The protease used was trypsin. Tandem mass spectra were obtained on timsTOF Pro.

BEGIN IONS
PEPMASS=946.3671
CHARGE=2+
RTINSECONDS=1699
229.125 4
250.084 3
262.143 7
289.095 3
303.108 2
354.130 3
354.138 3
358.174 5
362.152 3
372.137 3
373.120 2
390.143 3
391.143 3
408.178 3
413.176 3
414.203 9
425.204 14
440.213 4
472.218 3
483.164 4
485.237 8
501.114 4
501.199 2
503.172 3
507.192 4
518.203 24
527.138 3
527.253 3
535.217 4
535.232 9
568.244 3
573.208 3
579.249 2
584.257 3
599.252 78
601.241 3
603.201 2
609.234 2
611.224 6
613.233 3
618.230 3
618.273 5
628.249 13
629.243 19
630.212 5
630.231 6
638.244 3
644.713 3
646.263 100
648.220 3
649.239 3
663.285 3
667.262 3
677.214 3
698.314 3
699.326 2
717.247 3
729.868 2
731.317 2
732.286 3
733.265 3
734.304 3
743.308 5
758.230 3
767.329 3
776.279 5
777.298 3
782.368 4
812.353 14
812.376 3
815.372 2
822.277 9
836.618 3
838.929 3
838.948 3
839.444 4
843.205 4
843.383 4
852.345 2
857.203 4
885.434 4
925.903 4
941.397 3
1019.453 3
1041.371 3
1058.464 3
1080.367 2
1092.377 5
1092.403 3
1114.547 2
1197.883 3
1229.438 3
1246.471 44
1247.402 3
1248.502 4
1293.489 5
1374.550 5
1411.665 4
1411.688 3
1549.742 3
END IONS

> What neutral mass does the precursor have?
1890.720 Da, from (m/z − 1.00728) × 2.

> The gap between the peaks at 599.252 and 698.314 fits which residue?
Spacing 99.062 -> valine (V), residue mass 99.068.

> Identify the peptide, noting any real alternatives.
C(pam)NTQQPGC(triox)ENVC(pam)YDK [90%]

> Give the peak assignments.
mz,ion
262.143,y2
289.095,b2
358.174,int(TQQ)
362.152,a3
372.137,b3-18
373.120,b3-17
390.143,b3
408.178,y3-17
425.204,y3
472.218,int(NTQQ)
518.203,b4
599.252,y4
628.249,b5-18
629.243,b5-17
646.263,b5
698.314,y5
743.308,b6
812.353,y6
941.397,y7
1080.367,b9
1092.403,y8
1229.438,y10-17
1246.471,y10
1293.489,b11
1374.550,y11